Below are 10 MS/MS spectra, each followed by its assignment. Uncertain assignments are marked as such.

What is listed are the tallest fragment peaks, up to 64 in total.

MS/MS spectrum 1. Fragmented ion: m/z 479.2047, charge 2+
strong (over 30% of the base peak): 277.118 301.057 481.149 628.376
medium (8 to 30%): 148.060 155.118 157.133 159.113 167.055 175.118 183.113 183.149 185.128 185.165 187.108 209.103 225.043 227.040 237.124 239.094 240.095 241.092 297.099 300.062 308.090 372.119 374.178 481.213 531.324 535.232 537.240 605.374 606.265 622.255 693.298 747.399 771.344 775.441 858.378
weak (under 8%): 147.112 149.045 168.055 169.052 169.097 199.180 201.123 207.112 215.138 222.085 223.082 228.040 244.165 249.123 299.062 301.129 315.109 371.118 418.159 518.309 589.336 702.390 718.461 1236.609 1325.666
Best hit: FEYPIC[Carbamidomethyl]E
Certainty: fairly confident, 90%
Identified fragments: y1 (148.060) | a2 (249.123) | b2 (277.118) | y2 (308.090) | b4 (537.240)

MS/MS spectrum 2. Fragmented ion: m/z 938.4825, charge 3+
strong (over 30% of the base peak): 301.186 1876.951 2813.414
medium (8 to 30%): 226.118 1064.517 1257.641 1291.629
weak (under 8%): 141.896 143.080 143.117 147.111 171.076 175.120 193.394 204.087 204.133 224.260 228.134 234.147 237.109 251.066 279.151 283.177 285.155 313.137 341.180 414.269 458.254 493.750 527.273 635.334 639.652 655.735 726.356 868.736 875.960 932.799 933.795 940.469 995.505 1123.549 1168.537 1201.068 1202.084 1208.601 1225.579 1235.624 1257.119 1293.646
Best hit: VQGLEGPRKDLEEAGGLGTEFSELPGK
Certainty: fairly confident, 90%
Identified fragments: y1 (147.111) | y2 (204.133) | b2 (228.134) | b3 (285.155) | y3 (301.186) | y4 (414.269) | b5 (527.273) | p-NH3+++ (932.799) | y10 (1064.517) | y23++ (1208.601) | b24++ (1257.119) | y13 (1291.629) | y25++ (1293.646) | p (2813.414)

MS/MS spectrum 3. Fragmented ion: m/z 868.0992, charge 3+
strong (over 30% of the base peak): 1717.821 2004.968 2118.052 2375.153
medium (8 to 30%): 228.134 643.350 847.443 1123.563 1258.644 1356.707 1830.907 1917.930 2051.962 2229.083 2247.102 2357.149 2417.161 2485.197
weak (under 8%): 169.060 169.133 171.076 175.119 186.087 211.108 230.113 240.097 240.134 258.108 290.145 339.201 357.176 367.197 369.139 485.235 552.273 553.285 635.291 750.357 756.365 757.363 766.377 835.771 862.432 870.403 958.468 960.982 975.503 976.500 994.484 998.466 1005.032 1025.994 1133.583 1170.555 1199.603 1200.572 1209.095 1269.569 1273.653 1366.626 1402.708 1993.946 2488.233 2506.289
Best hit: VQEQLSSLWEENQALATQTRDR
Certainty: confident, 99%
Identified fragments: y1 (175.119) | b2-NH3 (211.108) | b2 (228.134) | int. TQ (230.113) | int. QE-H2O (240.097) | int. QE (258.108) | y2 (290.145) | b3 (357.176) | b4 (485.235) | y13-H2O++ (757.363) | y13++ (766.377) | y7 (847.443) | y17-NH3++ (994.484) | y19++ (1123.563) | y11 (1273.653) | y12 (1402.708) | y14 (1717.821) | y15 (1830.907) | y16 (1917.930) | y17 (2004.968) | y18 (2118.052) | y19-NH3 (2229.083) | y20-H2O (2357.149) | y20 (2375.153) | y21-H2O (2485.197)

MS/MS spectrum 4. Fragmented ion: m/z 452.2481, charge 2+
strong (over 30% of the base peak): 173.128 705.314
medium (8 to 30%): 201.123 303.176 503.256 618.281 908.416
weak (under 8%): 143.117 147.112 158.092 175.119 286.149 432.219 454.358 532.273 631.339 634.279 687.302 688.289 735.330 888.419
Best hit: SLSLAAEGR
Certainty: fairly confident, 90%
Identified fragments: y1-NH3 (158.092) | a2 (173.128) | y1 (175.119) | b2 (201.123) | y4 (432.219) | y5 (503.256)

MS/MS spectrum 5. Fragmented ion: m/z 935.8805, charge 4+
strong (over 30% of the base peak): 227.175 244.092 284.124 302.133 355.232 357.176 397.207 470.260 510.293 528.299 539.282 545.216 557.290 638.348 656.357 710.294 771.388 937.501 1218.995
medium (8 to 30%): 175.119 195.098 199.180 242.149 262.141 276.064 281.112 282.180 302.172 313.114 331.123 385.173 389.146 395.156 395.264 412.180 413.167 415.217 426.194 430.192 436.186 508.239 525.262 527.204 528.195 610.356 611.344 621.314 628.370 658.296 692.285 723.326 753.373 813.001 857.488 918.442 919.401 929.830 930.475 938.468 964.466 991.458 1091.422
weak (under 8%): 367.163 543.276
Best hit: C[Carbamidomethyl]DLC[Carbamidomethyl]APGYYGFGPTGC[Carbamidomethyl]QAC[Carbamidomethyl]QC[Carbamidomethyl]SHEGALSSLC[Carbamidomethyl]EK
Certainty: tentative, 60%
Not ruled out: anything else (tentative, 40%)
Identified fragments: b2 (276.064) | b3 (389.146) | y3 (436.186) | y6 (723.326) | y22+++ (813.001) | y9 (964.466) | y19++ (1091.422) | y22++ (1218.995)

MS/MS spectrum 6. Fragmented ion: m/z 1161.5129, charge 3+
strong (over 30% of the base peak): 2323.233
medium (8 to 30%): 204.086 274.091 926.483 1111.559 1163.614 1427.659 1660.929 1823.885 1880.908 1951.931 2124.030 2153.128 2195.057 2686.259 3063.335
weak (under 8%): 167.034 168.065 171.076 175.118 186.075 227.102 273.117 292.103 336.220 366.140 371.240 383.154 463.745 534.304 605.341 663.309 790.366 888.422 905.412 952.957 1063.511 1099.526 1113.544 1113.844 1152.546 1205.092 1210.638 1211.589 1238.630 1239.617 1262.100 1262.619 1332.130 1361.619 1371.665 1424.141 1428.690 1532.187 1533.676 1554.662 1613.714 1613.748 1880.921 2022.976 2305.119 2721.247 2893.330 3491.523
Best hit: GSQFGC[Carbamidomethyl]C[Carbamidomethyl]YDNVATAAGPLGEGC[Carbamidomethyl]VGQPSHAYPVR
Certainty: confident, 99%
Identified fragments: y1 (175.118) | b3 (273.117) | y3 (371.240) | y8++ (463.745) | y4 (534.304) | y5 (605.341) | y8 (926.483) | y10 (1111.559) | y11 (1210.638) | y25++ (1262.100) | y29++ (1532.187) | y15 (1613.748) | y17 (1823.885) | y18 (1880.908) | y19 (1951.931) | y20 (2022.976) | y21 (2124.030) | y22 (2195.057) | y26 (2686.259) | y29 (3063.335)

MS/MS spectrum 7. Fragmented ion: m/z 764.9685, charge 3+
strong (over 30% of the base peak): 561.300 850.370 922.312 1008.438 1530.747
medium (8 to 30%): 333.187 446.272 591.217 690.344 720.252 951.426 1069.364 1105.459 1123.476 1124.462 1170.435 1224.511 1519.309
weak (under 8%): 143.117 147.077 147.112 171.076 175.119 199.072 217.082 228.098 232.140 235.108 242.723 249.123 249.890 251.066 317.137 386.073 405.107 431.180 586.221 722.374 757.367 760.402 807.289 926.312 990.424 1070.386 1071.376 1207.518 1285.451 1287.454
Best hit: RC[Carbamidomethyl]NC[Carbamidomethyl]ESDFTDGTC[Carbamidomethyl]EDLTGR
Certainty: confident, 99%
Identified fragments: y1 (175.119) | int. ES-H2O (199.072) | int. ES (217.082) | y2 (232.140) | int. FT (249.123) | b2 (317.137) | y3 (333.187) | int. C[Carbamidomethyl]ED (405.107) | b3 (431.180) | y4 (446.272) | y5 (561.300) | b4 (591.217) | y6 (690.344) | b5 (720.252) | b6 (807.289) | y7 (850.370) | b7 (922.312) | y8 (951.426) | y9-H2O (990.424) | y9 (1008.438) | b8 (1069.364) | y10-H2O (1105.459) | y10 (1123.476) | b9 (1170.435) | y11 (1224.511) | b10 (1285.451)

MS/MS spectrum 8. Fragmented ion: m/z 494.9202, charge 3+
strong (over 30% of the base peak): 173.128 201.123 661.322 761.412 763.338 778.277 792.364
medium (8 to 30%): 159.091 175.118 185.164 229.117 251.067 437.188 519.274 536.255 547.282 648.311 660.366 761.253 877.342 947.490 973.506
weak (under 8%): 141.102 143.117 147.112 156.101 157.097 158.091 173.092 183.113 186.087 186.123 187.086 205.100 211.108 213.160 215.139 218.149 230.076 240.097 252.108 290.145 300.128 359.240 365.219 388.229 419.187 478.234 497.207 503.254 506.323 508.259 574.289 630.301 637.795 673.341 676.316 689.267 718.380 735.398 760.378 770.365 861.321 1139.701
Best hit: HNGQVWTLKEDR
Certainty: confident, 99%
Identified fragments: y1-NH3 (158.091) | immonium W (159.091) | y1 (175.118) | b2 (252.108) | y2 (290.145) | int. NGQ (300.128) | y3 (419.187) | b4 (437.188) | a5 (508.259) | b5 (536.255) | y4 (547.282) | y5 (660.366) | y11++ (673.341) | y6 (761.412) | y7 (947.490)

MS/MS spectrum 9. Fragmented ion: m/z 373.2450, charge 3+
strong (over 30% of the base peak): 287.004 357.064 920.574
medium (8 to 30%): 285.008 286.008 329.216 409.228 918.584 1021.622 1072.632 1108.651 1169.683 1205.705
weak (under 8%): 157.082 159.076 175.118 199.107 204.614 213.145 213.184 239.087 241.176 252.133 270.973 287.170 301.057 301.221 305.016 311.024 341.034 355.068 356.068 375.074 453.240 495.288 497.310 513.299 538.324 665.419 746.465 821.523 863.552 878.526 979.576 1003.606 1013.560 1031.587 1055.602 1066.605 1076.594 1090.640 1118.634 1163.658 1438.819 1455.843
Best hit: AKPPVKPKPR
Certainty: fairly confident, 90%
Identified fragments: y1 (175.118) | y4 (497.310) | y7 (821.523) | y8 (918.584)

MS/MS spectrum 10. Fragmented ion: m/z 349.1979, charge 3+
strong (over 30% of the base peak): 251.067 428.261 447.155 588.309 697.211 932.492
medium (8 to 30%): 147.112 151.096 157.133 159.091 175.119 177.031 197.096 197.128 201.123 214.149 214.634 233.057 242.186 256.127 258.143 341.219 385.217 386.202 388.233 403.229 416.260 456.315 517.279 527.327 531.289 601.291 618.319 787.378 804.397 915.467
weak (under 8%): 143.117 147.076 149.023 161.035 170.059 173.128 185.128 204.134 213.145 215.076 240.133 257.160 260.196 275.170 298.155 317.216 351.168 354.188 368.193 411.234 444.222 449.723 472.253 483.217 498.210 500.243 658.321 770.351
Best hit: LKWTNQQK
Certainty: confident, 99%
Identified fragments: y1 (147.112) | immonium W (159.091) | b3++ (214.634) | b2 (242.186) | y2-H2O (257.160) | y2-NH3 (258.143) | y2 (275.170) | y3-H2O (385.217) | y3-NH3 (386.202) | y3 (403.229) | b3-NH3 (411.234) | b3 (428.261) | y4-NH3 (500.243) | y5-NH3 (601.291) | y5 (618.319) | y6-NH3 (787.378) | y6 (804.397) | y7-NH3 (915.467) | y7 (932.492)

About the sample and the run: Source species: Homo sapiens. Digested with trypsin. Note that the instrument was Q Exactive.